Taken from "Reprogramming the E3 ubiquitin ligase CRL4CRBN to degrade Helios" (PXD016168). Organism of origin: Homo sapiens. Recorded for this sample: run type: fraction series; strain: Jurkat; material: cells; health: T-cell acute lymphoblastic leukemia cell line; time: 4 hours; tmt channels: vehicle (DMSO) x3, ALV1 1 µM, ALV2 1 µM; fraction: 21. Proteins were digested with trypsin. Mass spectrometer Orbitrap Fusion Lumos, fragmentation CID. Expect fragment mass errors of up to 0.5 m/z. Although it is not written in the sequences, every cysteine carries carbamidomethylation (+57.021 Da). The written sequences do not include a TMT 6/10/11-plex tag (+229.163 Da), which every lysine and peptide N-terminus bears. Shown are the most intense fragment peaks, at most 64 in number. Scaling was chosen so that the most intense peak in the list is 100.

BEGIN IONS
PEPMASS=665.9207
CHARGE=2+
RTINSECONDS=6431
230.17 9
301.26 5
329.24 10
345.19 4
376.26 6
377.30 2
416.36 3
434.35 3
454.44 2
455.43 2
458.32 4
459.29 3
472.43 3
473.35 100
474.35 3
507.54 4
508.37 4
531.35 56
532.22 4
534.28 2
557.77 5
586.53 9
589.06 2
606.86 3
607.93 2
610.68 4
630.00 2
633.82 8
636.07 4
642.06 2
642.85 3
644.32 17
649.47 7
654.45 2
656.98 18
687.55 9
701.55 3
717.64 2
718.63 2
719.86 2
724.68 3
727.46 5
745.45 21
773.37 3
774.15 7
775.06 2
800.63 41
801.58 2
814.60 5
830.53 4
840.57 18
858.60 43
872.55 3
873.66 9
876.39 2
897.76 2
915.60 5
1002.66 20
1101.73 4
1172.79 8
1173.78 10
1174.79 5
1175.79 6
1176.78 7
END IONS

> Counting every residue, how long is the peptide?
Its length is 8 residues.

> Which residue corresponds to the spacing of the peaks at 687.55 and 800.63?
Gap 113.08: leucine or isoleucine (L/I), residue mass 113.08.

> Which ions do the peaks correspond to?
376.26,y1
473.35,y2
586.53,y3
687.55,y4
800.63,y5
915.60,y6
458.32,y6^2
1002.66,y7
329.24,b1
416.36,b2
531.35,b3
644.32,b4
745.45,b5
858.60,b6
727.46,b5-18
840.57,b6-18
301.26,a1
830.53,a6
656.98,p-18^2
377.30,y1+i
474.35,y2+i
532.22,b3+i
801.58,y5+i

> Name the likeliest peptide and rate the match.
VSDLTIPK, probability 0.99

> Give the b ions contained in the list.
b1, b2, b3, b4, b5 and b6.

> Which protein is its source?
Pleckstrin homology domain-containing family G member 2 (PLEKHG2, Q9H7P9), residues 379 to 386.